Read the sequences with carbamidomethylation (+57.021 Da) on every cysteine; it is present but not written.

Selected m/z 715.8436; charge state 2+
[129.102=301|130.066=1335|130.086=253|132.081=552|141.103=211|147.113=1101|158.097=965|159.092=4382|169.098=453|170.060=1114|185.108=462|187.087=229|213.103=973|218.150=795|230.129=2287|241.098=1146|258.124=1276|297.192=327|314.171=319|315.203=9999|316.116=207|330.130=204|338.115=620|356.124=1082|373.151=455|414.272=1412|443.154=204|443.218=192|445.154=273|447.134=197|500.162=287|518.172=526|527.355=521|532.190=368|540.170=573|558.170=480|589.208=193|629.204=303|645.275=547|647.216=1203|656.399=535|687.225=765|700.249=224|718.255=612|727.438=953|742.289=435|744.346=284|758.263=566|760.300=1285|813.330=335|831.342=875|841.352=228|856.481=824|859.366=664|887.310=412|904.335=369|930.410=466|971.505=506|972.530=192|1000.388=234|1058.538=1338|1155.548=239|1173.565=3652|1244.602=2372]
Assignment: WADSDEAELVPAK
Reliability: 0.99
Mods: none; Calculated monoisotopic mass: 1429.6725 Da; Mass error: +0.1 ppm; Share of listed intensity explained: 63%; Bonds covered: 12 of 12; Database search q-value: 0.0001; From protein: Chromobox protein homolog 5-like (LOC113501551, A0A7E5WD08); Residues: 152-164; Taxon: Trichoplusia ni; Observed mass: 1429.673 Da; Order not shown by the fragments: none
Assignments:
147.113,y1
218.150,y2
315.203,y3
414.272,y4
527.355,y5
656.399,y6
727.438,y7
856.481,y8
971.505,y9
1058.538,y10
1173.565,y11
1244.602,y12
258.124,b2
373.151,b3
904.335,b8
129.102,y1-H2O
130.086,y1-NH3
297.192,y3-H2O
1155.548,y11-H2O
230.129,a2
141.103,int. PA-CO
169.098,int. PA
314.171,int. AEL
316.116,int. DEA
330.130,int. EAE
443.218,int. EAEL
445.154,int. DEAE
447.134,int. DSDE
159.092,W immonium

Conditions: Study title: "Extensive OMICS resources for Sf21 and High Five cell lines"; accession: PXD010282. The study covers Spodoptera frugiperda and Trichoplusia ni. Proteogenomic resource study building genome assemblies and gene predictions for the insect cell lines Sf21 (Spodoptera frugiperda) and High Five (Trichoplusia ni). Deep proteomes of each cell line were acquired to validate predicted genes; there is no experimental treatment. Conditions of this sample: strain: High Five; material: cells; extract: tryptic peptides, high pH reversed-phase prefractionated; method: MaxQuant Andromeda peak list, HCD FTMS. The sample was digested using trypsin. The software merged each recognised isotope cluster into one peak at charge 1.